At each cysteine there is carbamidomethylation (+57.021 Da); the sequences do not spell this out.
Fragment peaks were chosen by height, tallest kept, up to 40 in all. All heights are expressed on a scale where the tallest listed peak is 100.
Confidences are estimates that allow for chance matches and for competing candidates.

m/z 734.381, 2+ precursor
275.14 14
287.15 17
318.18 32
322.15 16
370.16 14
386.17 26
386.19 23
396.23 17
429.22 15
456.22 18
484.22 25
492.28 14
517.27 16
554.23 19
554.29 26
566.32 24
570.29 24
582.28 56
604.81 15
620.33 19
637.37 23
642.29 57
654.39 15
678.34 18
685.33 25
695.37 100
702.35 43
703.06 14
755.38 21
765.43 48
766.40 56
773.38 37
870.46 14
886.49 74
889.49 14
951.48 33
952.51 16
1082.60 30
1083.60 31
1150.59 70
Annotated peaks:
318.18 → y2 +WL
517.27 → y4 +AQ
702.35 → y6 +GQ
773.38 → y7 +A
886.49 → y8 +L
1082.60 → y10 +PV
386.17 → b4
582.28 → b6 +PV
695.37 → b7 +L
766.40 → b8 +A
951.48 → b10 +GQ
1150.59 → b12 +AQ
685.33 → y6-NH3
678.34 → b7-NH3
554.29 → a6
1083.60 → y10 M+1
Putative peptide: ADAQPVLAGQAQWL
Est. probability: 90%
Molecular formula: C66H102N18O20; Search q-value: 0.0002; Organism: Caulobacter vibrioides

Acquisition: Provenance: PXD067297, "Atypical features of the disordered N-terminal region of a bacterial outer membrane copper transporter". The sample originates from Caulobacter vibrioides NA1000. The sample: strain: NA1000; medium: PYE. Protease for the digest: trypsin. Instrument for these spectra: timsTOF Pro.